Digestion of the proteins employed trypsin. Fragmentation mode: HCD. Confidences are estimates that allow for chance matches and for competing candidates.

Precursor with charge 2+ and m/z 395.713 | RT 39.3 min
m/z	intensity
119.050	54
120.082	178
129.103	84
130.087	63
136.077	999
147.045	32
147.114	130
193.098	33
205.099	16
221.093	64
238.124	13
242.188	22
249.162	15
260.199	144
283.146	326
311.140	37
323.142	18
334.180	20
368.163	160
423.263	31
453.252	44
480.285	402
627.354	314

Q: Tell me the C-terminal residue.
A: K, lysine.

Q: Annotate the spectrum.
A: 147.114 y1, 260.199 y2, 423.263 y3, 480.285 y4, 627.354 y5, 311.140 b2, 368.163 b3, 129.103 y1-H2O, 130.087 y1-NH3, 242.188 y2-H2O, 283.146 a2, 193.098 int GY-CO, 205.099 int FG, 221.093 int GY, 334.180 int GYI, 120.082 imm(F), 136.077 imm(Y)

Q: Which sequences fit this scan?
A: YFGYIK (secure)